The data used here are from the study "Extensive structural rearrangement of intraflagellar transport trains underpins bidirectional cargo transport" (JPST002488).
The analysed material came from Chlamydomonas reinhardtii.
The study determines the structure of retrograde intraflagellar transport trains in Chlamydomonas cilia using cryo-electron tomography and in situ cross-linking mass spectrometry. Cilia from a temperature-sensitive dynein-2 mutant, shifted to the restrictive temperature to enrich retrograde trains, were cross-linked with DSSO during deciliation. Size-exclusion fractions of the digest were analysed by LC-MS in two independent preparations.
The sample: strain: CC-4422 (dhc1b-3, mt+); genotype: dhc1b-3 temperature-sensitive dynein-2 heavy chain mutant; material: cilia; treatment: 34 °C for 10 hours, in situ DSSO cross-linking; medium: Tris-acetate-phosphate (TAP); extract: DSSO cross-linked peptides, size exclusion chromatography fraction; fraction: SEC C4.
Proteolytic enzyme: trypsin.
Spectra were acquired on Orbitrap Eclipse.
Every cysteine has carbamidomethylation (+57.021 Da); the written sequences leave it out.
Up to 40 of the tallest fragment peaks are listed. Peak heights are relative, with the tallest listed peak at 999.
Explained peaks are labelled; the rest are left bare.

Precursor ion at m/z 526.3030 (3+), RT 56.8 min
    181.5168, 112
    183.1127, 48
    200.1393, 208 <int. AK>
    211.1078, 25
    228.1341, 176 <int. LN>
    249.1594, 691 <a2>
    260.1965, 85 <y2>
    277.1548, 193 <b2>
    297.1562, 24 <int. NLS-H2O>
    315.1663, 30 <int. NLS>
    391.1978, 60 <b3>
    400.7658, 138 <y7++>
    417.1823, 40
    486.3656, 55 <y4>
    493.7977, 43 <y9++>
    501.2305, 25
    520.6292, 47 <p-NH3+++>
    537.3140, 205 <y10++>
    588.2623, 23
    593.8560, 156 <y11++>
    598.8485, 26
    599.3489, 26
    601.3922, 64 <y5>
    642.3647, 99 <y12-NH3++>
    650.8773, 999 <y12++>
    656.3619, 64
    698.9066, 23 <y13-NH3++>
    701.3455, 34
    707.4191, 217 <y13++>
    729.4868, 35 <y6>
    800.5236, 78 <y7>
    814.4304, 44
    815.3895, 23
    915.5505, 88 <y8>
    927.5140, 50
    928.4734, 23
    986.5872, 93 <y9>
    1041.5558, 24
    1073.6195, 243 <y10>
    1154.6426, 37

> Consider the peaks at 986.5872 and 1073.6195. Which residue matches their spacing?
The spacing comes out at 87.0323. That corresponds to serine (S), residue mass 87.0320.

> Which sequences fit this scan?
{"YLNLSADAKDLLLK": "99%"}

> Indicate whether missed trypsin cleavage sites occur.
1, after K9.

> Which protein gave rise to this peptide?
Protein kinase domain-containing protein (CHLRE_01g036650v5, A0A2K3E761), residues 268 to 281 (shared; other genes: 1).

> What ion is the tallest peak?
The ion y12++ gives the peak at m/z 650.8773; it corresponds to the last 12 residues (NLSADAKDLLLK), charge 2+.